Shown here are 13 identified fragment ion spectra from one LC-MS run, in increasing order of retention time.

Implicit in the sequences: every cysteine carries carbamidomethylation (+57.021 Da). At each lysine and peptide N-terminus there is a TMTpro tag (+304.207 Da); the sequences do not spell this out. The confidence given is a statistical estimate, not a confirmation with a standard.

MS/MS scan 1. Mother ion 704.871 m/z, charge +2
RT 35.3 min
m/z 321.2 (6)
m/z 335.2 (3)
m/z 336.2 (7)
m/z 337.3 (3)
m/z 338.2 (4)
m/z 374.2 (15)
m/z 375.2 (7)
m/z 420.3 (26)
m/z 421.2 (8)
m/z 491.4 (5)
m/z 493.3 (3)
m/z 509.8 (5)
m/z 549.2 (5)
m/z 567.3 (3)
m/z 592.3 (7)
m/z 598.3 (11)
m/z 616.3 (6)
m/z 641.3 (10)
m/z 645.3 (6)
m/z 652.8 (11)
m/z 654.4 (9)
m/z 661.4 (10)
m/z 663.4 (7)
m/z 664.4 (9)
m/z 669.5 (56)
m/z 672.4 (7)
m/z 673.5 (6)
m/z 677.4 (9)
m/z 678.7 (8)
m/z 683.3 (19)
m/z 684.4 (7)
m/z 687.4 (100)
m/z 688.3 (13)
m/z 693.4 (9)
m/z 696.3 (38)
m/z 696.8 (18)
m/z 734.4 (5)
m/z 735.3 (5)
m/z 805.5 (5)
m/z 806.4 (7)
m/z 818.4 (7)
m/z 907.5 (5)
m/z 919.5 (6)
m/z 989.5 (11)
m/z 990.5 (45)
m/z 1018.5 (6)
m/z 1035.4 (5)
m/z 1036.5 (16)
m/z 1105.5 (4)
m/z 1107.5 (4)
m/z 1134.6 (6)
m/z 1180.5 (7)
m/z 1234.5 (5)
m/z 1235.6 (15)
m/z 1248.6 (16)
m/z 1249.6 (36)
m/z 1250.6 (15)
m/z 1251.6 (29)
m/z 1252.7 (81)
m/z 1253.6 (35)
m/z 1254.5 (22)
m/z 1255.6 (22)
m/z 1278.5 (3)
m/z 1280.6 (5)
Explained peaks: y3 374.2 | y6 2+ 338.2 | y10 989.5 | b1 420.3 | b2 491.4 | b3 592.3 | b4 663.4 | b5 734.4 | b6 805.5 | b8 1035.4 | b10 1234.5 | b4-H2O 645.3 | p-NH3 2+ 696.8 | b1 M+1 421.2
Best hit: DATAAATEAQR (high, 90%)
Matched intensity: 14%

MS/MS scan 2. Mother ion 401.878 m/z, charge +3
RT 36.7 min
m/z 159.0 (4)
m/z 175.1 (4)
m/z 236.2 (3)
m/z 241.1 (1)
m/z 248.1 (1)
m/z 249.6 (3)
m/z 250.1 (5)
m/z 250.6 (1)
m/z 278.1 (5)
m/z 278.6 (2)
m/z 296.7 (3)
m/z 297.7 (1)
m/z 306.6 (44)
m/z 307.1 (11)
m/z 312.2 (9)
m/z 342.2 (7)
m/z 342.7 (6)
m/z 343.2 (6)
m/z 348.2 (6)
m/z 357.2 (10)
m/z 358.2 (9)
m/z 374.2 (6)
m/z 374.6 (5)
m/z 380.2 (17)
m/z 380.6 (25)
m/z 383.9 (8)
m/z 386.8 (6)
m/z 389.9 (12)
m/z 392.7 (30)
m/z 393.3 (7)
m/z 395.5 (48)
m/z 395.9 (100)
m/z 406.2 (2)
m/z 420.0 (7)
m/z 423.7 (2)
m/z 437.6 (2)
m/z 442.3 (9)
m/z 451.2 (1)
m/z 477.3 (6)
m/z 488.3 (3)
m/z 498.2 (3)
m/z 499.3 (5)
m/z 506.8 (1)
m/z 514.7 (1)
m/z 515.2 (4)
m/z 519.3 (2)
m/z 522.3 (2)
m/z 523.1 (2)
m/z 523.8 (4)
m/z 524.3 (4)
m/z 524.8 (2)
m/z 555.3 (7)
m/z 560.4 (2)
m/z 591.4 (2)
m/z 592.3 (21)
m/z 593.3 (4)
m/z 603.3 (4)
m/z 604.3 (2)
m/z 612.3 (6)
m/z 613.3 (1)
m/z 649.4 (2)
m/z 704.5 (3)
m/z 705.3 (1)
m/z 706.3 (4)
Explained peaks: y1 175.1 | y2 312.2 | y3 498.2 | y4 555.3 | y4 2+ 278.1 | y5 612.3 | y5 2+ 306.6 | b2 477.3 | b3 592.3 | b4 649.4 | b5 706.3 | b7 2+ 515.2 | p-H2O 3+ 395.9 | Imm-W 159.0 | b3 M+1 593.3 | y5 M+1 613.3
Best hit: TADGGWHR (very high, 98%)
Matched intensity: 43%

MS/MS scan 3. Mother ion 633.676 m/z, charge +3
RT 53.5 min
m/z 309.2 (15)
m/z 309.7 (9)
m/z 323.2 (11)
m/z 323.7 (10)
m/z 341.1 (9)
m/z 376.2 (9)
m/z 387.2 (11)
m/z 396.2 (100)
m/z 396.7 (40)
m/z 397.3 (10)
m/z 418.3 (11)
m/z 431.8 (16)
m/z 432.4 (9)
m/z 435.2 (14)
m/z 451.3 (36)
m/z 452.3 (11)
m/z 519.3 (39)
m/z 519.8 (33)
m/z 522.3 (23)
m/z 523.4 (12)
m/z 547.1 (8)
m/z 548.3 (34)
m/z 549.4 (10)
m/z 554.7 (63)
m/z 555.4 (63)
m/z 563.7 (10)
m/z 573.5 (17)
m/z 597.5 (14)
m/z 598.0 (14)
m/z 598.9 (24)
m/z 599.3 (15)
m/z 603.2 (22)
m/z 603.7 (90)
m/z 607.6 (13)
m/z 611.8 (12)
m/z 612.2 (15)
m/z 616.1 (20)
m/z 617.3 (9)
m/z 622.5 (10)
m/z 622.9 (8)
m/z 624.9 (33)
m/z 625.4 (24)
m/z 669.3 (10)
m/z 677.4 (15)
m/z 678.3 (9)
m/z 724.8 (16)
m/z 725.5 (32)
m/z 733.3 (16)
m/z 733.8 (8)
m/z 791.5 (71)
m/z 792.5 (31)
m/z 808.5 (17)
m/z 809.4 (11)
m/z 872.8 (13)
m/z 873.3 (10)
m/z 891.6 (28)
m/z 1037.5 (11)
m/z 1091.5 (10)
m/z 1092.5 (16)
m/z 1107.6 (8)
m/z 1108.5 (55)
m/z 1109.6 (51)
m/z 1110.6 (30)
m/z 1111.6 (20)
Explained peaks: y1 451.3 | y2 522.3 | y5 791.5 | y5 2+ 396.2 | y6 2+ 431.8 | b1 418.3 | b7 1037.5 | b8 1108.5 | b8 2+ 554.7 | b9 2+ 603.7 | b12 2+ 724.8 | b10-H2O 2+ 622.9 | a3 548.3 | b2 or b7 2+ 519.3 | y1 M+1 452.3 | y5 M+1 792.5
Best hit: LTGNAEM[Oxidation]APGDAK (very high, 99%)
Matched intensity: 43%

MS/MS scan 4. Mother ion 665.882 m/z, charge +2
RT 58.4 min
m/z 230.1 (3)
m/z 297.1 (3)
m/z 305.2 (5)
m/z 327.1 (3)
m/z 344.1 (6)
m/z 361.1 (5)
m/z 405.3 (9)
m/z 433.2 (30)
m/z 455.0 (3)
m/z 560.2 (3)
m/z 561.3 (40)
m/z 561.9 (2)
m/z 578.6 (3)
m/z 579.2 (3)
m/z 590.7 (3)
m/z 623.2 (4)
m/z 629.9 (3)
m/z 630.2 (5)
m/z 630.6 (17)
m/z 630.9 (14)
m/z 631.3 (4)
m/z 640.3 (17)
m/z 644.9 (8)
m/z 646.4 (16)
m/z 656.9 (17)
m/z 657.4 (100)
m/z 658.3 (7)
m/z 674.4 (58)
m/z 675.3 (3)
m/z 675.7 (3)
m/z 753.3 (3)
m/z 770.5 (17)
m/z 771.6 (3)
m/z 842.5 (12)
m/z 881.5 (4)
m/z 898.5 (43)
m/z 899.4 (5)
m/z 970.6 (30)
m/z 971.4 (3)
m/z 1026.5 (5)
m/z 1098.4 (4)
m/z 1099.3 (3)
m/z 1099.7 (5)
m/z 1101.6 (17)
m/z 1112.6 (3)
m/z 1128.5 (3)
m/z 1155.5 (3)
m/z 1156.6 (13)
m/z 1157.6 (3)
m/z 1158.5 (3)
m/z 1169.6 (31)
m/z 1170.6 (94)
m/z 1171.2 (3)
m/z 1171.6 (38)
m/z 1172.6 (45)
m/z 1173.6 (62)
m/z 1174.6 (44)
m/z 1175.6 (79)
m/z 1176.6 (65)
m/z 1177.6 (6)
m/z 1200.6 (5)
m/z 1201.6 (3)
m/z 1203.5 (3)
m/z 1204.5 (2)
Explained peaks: y2 361.1 | y4 560.2 | y6 770.5 | y7 898.5 | b1 433.2 | b2 561.3 | b3 674.4 | b5 842.5 | b6 970.6 | b7 1156.6 | y2-NH3 344.1 | y5-NH3 640.3 | y7-NH3 881.5 | a1 405.3 | a3 646.4 | p-H2O 2+ 656.9 | b3 M+1 675.3 | y7 M+1 899.4 | b6 M+1 971.4 | b7 M+1 1157.6
Best hit: QQLPAQWR (very high, 99%)
Matched intensity: 31%

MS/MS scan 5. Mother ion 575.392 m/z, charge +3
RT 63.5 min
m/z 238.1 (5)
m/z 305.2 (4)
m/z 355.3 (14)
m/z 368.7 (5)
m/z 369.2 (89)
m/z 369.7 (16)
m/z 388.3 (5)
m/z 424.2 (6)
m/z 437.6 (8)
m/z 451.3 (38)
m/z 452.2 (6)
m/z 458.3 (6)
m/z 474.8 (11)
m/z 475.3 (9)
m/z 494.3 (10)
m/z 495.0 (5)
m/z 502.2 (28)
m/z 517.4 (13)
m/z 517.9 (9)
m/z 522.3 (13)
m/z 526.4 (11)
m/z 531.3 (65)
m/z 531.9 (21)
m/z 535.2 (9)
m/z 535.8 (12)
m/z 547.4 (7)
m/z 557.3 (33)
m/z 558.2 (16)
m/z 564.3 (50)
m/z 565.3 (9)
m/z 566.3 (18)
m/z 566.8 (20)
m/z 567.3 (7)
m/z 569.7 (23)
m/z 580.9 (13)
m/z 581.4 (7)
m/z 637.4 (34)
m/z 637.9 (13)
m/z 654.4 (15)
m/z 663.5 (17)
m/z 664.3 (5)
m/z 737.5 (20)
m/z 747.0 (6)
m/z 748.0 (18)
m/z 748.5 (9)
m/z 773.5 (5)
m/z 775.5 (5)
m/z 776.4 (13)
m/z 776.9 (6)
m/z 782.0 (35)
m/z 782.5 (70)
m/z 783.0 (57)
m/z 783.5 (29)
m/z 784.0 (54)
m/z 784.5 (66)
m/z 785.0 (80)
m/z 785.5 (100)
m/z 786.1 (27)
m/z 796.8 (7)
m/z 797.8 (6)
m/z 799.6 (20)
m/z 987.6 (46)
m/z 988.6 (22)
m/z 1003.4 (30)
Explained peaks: y1 451.3 | y2 564.3 | y3 663.5 | y4 776.4 | y6 987.6 | y6 2+ 494.3 | b1 737.5 | b1 2+ 369.2 | b3 2+ 474.8 | b4 2+ 531.3 | b5 2+ 580.9 | b6 2+ 637.4 | y2-NH3 547.4 | p-H2O 3+ 569.7 | y1 M+1 452.2 | y2 M+1 565.3 | y3 M+1 664.3 | y6 M+1 988.6
Best hit: KPNLVLK (very high, 99%)
Matched intensity: 33%

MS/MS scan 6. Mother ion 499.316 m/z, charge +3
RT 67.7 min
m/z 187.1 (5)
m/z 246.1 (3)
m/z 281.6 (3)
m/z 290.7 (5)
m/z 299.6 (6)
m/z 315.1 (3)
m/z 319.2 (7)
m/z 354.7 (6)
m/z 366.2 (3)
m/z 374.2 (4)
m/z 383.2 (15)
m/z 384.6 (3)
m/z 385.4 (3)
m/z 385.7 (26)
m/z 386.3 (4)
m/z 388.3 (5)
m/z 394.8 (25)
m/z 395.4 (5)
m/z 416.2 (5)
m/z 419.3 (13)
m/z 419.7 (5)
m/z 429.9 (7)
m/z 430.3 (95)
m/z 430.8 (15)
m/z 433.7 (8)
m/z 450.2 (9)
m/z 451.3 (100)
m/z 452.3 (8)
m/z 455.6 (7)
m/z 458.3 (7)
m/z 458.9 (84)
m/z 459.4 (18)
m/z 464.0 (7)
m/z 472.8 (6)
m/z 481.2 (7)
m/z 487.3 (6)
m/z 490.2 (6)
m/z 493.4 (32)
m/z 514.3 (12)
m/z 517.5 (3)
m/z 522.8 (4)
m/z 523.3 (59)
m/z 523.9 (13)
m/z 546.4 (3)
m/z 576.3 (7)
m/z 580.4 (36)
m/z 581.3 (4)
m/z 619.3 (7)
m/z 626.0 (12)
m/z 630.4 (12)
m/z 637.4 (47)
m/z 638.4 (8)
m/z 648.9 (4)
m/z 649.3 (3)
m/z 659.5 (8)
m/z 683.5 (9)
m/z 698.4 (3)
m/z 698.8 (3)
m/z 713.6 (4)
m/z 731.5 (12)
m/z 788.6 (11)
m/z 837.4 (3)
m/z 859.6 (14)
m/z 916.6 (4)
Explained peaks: y1 451.3 | y3 637.4 | y4 2+ 354.7 | b2 517.5 | b5 788.6 | b5 2+ 394.8 | b6 859.6 | b6 2+ 430.3 | b8 2+ 523.3 | y3-H2O 619.3 | b5-H2O 2+ 385.7 | b8-H2O 2+ 514.3 | p-H2O 3+ 493.4 | y1 M+1 452.3 | y3 M+1 638.4
Best hit: VLVTAADAK (very high, 99%)
Matched intensity: 51%

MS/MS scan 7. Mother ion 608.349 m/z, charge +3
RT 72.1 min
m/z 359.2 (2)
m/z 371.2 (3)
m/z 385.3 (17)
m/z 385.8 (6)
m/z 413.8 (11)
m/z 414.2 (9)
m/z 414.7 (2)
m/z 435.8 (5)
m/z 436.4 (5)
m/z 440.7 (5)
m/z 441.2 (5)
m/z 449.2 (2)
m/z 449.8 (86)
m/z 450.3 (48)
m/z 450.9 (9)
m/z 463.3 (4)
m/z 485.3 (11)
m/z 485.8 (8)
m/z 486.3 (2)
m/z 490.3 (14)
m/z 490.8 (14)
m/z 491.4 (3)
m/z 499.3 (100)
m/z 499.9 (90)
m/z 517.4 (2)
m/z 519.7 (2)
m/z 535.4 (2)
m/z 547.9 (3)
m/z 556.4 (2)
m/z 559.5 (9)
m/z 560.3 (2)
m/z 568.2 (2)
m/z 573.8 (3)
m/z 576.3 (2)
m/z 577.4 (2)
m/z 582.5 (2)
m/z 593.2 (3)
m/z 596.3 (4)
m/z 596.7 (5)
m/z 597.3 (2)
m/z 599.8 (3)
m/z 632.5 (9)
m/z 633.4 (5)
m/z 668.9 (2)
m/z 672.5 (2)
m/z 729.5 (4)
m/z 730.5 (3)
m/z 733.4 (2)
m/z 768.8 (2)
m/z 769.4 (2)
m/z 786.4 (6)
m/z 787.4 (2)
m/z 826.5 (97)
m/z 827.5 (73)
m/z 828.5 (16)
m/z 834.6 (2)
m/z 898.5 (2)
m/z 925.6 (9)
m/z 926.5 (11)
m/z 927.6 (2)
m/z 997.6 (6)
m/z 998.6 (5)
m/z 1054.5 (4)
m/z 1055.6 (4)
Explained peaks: y5 559.5 | y6 672.5 | y7 729.5 | y8 826.5 | y8 2+ 413.8 | y9 925.6 | y9 2+ 463.3 | b2 517.4 | b3 632.5 | b4 2+ 385.3 | b5 898.5 | b5 2+ 449.8 | b6 997.6 | b6 2+ 499.3 | b7 2+ 547.9 | b6-H2O 2+ 490.3 | y5 M+1 560.3
Best hit: VIDHEVPGIAEAIR (very high, 99%)
Matched intensity: 48%

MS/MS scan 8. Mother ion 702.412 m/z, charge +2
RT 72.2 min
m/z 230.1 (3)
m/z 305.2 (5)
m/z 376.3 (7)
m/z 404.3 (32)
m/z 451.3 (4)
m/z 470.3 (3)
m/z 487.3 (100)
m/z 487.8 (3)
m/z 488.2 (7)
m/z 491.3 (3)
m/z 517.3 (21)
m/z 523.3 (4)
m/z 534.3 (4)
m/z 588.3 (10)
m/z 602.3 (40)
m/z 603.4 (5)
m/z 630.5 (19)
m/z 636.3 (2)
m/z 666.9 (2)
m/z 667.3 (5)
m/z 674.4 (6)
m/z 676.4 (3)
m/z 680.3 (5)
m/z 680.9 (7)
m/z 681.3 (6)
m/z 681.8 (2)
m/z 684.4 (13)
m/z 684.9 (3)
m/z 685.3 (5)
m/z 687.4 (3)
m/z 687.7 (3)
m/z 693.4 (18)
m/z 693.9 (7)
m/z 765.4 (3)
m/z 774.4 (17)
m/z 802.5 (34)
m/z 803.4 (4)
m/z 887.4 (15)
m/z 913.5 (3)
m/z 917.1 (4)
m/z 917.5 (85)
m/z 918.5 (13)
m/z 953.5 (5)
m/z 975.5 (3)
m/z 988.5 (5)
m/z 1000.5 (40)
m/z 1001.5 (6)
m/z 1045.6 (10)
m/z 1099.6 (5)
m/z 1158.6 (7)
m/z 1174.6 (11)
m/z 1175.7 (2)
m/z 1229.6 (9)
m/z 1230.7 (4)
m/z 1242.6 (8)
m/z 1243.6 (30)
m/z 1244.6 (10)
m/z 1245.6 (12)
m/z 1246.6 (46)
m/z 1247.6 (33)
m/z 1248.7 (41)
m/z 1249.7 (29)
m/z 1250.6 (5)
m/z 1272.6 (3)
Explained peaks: y5 487.3 | y6 602.3 | y8 774.4 | y9 887.4 | y10 1000.5 | b1 404.3 | b2 517.3 | b3 630.5 | b4 687.4 | b5 802.5 | b6 917.5 | b7 988.5 | b8 1045.6 | b9 1158.6 | b10 1229.6 | y5-NH3 470.3 | a1 376.3 | p-H2O 2+ 693.4 | y6 M+1 603.4 | b5 M+1 803.4 | b6 M+1 918.5 | y10 M+1 1001.5 | b10 M+1 1230.7
Best hit: VLLGDDAGLAR (very high, 99%)
Matched intensity: 58%

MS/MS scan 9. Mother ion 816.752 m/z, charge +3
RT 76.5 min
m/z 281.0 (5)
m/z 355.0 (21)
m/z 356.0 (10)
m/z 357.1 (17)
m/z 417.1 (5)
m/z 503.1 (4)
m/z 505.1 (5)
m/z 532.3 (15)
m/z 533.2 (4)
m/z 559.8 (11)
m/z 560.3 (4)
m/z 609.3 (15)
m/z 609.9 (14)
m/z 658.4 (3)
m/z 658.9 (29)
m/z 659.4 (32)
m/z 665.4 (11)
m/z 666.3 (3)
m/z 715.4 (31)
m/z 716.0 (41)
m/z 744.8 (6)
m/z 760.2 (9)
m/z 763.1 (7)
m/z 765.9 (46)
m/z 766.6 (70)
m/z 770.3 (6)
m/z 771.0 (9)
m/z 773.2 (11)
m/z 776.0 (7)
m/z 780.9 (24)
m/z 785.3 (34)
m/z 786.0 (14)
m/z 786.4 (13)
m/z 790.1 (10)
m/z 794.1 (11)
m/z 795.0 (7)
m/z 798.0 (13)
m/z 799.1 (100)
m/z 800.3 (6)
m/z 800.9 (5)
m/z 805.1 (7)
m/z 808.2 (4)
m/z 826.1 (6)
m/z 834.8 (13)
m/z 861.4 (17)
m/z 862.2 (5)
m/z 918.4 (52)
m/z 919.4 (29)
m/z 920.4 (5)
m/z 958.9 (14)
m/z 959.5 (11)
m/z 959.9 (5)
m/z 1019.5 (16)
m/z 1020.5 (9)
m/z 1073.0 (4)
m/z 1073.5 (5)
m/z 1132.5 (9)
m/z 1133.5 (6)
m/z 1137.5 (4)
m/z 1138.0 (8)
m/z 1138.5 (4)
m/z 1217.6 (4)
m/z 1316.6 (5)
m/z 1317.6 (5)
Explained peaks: y3 417.1 | y4 532.3 | y7 861.4 | y8 918.4 | y9 1019.5 | y10 1132.5 | b4 665.4 | b8 2+ 559.8 | b9 1217.6 | b9 2+ 609.3 | b10 1316.6 | b10 2+ 658.9 | b11 2+ 715.4 | b12 2+ 765.9 | b16 2+ 958.9 | b18 2+ 1073.0 | b19 2+ 1138.0 | b13-H2O 2+ or y14-H2O 2+ 785.3 | y4 M+1 533.2 | b4 M+1 666.3 | y7 M+1 862.2 | y8 M+1 919.4 | y9 M+1 1020.5 | y10 M+1 1133.5 | b10 M+1 1317.6
Best hit: SDSAPVQEVVLTGDDVDLER (high, 90%)
Matched intensity: 41%

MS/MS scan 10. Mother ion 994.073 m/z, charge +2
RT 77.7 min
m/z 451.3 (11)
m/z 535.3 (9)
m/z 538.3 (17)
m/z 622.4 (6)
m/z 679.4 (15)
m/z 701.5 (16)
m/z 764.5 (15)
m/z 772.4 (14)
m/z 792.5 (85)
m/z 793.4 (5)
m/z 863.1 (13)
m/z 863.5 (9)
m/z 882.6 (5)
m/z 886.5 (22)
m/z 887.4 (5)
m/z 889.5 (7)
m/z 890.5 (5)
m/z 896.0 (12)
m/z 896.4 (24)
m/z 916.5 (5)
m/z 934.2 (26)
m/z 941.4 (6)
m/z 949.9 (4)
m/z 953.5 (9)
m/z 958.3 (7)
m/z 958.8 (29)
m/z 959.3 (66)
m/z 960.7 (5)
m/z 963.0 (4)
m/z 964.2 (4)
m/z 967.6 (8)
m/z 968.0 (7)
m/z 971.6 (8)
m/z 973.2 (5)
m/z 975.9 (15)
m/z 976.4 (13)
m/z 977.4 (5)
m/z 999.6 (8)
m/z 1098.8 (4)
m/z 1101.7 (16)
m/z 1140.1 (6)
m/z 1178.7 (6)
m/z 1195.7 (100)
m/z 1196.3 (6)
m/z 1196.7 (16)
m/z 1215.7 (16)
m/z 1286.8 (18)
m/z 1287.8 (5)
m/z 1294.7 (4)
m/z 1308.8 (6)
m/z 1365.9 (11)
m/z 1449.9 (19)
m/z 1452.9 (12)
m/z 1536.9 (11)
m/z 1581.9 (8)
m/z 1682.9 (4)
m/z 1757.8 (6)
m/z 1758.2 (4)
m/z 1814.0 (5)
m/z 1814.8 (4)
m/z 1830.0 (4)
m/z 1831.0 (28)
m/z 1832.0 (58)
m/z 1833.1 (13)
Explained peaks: y1 451.3 | y2 538.3 | y3 701.5 | y4 772.4 | y5 886.5 | y6 999.6 | y7 1098.8 | y8 1195.7 | y9 1308.8 | y10 1365.9 | y11 1452.9 | y12 1581.9 | b2 535.3 | b3 622.4 | b4 679.4 | b5 792.5 | b6 889.5 | b8 1101.7 | b9 1215.7 | b10 1286.8 | b11 1449.9 | b12 1536.9 | y8-NH3 1178.7 | a5 764.5 | b5 M+1 793.4 | y5 M+1 887.4 | b10 M+1 1287.8
Best hit: TESGLPVLNAYSK (very high, 99%)
Matched intensity: 51%

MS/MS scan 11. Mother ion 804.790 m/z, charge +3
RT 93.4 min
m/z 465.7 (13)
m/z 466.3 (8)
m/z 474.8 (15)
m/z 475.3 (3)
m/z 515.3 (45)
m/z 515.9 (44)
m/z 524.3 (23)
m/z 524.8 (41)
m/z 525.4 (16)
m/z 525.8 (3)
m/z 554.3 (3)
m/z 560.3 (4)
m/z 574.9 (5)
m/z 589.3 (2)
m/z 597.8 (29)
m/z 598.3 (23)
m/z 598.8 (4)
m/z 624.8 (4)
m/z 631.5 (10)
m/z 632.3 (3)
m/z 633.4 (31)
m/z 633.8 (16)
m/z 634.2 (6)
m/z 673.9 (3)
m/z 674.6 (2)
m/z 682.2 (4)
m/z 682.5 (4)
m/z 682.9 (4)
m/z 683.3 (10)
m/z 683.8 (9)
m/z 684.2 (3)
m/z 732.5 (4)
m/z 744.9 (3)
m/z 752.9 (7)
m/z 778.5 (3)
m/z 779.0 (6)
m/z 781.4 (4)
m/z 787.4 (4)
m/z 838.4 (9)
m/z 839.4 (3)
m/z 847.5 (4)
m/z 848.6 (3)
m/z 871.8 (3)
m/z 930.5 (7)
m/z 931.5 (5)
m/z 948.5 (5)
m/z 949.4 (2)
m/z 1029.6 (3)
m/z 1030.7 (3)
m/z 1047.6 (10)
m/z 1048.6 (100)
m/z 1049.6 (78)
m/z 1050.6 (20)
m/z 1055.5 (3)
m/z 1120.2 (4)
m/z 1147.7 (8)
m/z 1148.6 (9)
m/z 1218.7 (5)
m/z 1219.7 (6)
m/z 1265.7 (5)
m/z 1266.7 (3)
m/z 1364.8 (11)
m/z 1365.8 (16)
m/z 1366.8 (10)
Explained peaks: y4 554.3 | y7 781.4 | y8 838.4 | y10 1048.6 | y10 2+ 524.8 | y11 1147.7 | y12 1218.7 | y13 1365.8 | y13 2+ 683.3 | b3 560.3 | b4 631.5 | b5 732.5 | b6 847.5 | b7 948.5 | b7 2+ 474.8 | b8 1047.6 | b9 2+ 597.8 | b10 1265.7 | b10 2+ 633.4 | b11 1364.8 | b11 2+ 682.9 | y10-H2O 2+ 515.9 | b7-H2O 930.5 | b8-H2O 1029.6 | b13-H2O 2+ 779.0 | y8 M+1 839.4 | b6 M+1 848.6 | b7-H2O M+1 931.5 | b7 M+1 949.4 | b8-H2O M+1 1030.7 | y10 M+1 1049.6 | b10 M+1 1266.7 | y13 M+1 1366.8
Best hit: ALAATDTVFAVPLGVGAHLER (very high, 99%)
Matched intensity: 65%

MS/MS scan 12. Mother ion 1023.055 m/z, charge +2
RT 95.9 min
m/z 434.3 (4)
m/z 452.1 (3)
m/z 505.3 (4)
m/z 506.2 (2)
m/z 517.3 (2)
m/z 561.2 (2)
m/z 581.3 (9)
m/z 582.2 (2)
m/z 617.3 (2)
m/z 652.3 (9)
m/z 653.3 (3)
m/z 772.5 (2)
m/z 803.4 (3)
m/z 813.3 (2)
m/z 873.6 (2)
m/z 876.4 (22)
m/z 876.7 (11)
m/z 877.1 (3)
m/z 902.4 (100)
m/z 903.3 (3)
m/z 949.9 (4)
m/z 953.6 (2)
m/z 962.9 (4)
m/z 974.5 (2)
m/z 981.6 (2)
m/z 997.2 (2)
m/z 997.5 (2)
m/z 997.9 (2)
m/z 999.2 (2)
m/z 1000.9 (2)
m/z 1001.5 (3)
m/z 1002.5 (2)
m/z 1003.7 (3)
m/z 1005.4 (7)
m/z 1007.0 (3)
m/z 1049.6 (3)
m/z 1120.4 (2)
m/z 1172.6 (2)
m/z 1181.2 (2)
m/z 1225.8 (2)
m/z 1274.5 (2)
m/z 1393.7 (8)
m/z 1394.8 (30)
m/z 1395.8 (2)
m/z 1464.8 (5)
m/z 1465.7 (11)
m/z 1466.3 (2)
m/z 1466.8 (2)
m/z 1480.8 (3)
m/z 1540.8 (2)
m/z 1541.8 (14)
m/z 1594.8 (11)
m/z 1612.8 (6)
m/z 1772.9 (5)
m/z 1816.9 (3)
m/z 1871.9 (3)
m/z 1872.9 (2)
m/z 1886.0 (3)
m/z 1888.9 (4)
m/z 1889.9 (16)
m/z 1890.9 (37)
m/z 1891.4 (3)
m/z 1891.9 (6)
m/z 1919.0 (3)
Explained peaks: y12 1393.7 | y13 1464.8 | b1 452.1 | b2 581.3 | b3 652.3 | b7 1049.6 | b8 1120.4 | b2 M+1 582.2 | b3 M+1 653.3
Best hit: FEAPTAQALFVEVYR (high, 90%)
Matched intensity: 10%

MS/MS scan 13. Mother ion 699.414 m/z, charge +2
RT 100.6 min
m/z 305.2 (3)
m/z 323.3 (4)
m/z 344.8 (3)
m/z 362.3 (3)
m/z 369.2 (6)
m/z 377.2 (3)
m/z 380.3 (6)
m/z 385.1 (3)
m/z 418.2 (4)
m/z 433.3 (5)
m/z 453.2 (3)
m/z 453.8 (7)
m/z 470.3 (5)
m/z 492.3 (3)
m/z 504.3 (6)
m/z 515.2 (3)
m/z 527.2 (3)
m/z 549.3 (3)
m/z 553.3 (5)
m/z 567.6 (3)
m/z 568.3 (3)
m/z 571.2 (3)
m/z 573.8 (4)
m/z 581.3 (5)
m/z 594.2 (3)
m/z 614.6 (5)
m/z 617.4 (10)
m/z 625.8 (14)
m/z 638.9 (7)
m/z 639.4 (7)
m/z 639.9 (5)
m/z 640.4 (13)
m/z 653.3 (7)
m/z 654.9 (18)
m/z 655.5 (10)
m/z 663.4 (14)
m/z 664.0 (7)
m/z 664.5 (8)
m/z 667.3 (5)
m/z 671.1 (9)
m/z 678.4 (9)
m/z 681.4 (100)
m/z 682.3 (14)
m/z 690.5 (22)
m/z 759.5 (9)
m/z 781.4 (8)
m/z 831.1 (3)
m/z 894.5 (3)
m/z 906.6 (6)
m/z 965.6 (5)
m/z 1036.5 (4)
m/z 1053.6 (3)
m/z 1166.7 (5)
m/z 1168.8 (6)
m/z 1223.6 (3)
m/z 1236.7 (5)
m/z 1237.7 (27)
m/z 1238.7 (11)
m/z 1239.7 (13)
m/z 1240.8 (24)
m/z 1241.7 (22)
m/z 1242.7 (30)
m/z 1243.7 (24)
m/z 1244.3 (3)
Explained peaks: y4 492.3 | y5 639.4 | y7 781.4 | y8 894.5 | y9 965.6 | y10 1036.5 | b1 362.3 | b2 433.3 | b3 504.3 | b4 617.4 | b6 759.5 | b7 906.6 | b8 1053.6 | b9 1166.7 | b10 1223.6 | p-H2O 2+ 690.5
Best hit: GAAIAAFFLGR (high, 90%)
Matched intensity: 17%

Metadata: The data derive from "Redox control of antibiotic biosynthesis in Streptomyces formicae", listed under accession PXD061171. The sample analysed here came from Streptomyces formicae. The sample: material: whole-cell biomass; medium: SFM agar; time: 5 days growth. Enzymatic digestion was performed using trypsin. MS/MS on Orbitrap Eclipse, fragmentation by CID. Fragment m/z values are accurate only to about 0.5.